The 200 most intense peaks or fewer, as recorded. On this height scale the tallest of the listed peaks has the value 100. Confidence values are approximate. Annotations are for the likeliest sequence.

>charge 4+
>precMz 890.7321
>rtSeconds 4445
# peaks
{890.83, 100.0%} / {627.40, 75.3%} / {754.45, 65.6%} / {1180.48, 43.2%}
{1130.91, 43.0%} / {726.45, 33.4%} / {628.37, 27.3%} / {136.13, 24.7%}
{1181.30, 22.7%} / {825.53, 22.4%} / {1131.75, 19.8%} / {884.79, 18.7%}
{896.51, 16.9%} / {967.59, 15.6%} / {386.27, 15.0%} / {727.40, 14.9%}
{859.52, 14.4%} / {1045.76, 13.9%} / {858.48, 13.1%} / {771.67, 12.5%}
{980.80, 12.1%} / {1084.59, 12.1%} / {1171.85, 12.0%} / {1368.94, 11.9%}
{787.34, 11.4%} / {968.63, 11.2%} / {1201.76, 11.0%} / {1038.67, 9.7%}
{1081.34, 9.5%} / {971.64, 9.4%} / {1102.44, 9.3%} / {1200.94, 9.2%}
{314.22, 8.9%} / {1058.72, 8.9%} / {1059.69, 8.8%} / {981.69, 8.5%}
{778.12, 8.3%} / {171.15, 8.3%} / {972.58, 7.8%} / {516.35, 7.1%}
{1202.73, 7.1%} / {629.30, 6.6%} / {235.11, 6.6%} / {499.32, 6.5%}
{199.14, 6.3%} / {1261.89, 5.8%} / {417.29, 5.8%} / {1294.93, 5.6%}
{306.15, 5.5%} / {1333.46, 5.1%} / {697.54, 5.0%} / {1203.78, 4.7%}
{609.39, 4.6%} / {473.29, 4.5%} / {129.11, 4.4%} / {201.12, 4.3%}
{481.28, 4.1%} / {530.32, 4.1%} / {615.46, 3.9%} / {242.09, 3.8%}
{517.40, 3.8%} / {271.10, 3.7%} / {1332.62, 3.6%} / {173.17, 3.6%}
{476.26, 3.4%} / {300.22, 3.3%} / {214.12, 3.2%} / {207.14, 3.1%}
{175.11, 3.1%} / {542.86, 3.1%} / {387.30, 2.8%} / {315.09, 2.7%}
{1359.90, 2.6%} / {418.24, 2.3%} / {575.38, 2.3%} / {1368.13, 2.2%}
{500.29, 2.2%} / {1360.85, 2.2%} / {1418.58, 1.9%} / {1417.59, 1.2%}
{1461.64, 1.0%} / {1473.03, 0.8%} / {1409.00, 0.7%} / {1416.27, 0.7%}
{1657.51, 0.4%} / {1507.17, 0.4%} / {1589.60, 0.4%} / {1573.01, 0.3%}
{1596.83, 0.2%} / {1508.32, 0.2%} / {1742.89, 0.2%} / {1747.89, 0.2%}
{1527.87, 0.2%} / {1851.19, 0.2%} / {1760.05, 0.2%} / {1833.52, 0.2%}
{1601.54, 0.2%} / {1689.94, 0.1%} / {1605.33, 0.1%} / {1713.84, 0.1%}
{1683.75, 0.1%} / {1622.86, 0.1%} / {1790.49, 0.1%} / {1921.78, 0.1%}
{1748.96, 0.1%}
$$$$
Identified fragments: [(386.27, "y4"), (473.29, "y5 +S"), (530.32, "y6 +G"), (627.40, "y7 +P"), (314.22, "y7^2+"), (726.45, "y8 +V"), (825.53, "y9 +V"), (896.51, "y10 +A"), (967.59, "y11 +A"), (1038.67, "y12 +A"), (1201.76, "y13 +Y"), (858.48, "y27^3+"), (199.14, "b2 +VV"), (300.22, "b3 +T"), (1760.05, "b17"), (980.80, "b19^2+ +SL"), (1102.44, "b21^2+ +EN"), (1130.91, "b22^2+ +G"), (754.45, "b22^3+"), (1180.48, "b23^2+ +V"), (787.34, "b23^3+"), (1261.89, "b24^2+ +Y"), (1332.62, "b26^2+ +AA"), (1368.13, "b27^2+ +A"), (129.11, "y1-H2O"), (201.12, "y2-NH3"), (609.39, "y7-H2O"), (971.64, "b19-H2O^2+"), (171.15, "a2"), (136.13, "imm(Y)"), (387.30, "y4 13C"), (628.37, "y7 13C"), (727.40, "y8 13C"), (968.63, "y11 13C"), (1202.73, "y13 13C")]
Putative IDs:
  VVTPLHINLSGQKDSGISLENGVYAAAVVPGSPAAK - high, 99%
Formula: C158H259N43O50; Calculated monoisotopic mass: 3558.9046 Da; Mass error: -1.5 ppm; Share of listed intensity explained: 57%; Cleavages seen: 17 of 35; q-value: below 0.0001; Source protein: Disks large homolog 5 (Dlg5, E9Q9R9); Position in protein: 716-751; Protein's organism: Mus musculus; Neutral mass: 3558.899 Da; Stretches of unproven order: P4-L9, S10-I17, S18-L19, E20-N21, P33-K36

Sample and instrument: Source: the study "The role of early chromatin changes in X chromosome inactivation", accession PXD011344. The biological material was derived from Mus musculus. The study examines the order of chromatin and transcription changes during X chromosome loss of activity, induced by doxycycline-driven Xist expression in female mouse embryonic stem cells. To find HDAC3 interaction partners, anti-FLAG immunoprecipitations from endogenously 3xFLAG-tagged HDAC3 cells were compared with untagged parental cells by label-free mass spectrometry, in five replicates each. The proteins had been digested by trypsin. Instrument = Orbitrap Fusion; fragmentation = HCD. Low-resolution MS/MS; allow 0.5 m/z on fragment masses.